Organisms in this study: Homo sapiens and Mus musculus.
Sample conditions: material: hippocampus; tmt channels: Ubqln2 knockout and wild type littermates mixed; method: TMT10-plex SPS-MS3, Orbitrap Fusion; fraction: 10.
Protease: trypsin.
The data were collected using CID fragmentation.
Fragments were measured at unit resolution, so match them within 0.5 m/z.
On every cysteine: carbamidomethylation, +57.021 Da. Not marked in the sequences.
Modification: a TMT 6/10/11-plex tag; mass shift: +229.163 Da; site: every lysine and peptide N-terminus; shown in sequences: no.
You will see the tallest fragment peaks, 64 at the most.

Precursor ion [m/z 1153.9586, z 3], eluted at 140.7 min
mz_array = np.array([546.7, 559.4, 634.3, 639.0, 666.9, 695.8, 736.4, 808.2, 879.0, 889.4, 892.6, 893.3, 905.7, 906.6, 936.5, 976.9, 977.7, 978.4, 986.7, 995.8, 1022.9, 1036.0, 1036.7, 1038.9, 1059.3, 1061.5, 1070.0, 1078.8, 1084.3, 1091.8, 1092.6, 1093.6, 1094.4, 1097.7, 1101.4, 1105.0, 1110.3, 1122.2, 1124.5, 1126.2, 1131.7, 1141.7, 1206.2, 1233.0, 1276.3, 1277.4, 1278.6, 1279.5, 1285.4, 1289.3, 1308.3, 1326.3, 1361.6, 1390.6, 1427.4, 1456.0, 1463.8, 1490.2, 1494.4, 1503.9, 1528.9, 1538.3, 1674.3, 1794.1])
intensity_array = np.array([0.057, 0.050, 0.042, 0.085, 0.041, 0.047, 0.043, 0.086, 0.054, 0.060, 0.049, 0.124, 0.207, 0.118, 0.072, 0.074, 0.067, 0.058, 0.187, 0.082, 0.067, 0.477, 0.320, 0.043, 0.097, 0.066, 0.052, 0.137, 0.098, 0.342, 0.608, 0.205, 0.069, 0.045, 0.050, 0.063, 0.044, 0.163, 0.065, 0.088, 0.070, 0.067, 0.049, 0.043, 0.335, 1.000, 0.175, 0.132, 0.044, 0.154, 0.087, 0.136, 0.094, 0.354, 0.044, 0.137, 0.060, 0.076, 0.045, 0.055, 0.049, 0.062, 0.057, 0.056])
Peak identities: 808.2 y8; 1276.3 y12; 639.0 y12^2; 995.8 y19^2; 936.5 b13^2; 1036.0 b15^2; 1092.6 b16^2; 1277.4 b19^2; 1326.3 b20^2; 976.9 b14-H2O^2; 893.3 y17-H2O^2 or b12^2; 986.7 y19-H2O^2 or y19-NH3^2
Candidate peptides:
* ETVKPVEVEEGESVVLPCNPPPSAAPLR selected as M+1 [tentative, 40%]
* ETVKPVEVEEGESVVLPCN[Deamidated]PPPSAAPLR [speculative, 30%]
Either deamidation, or the instrument picked a heavier isotope.
Measured neutral mass: 3458.854 Da (M+1 peak)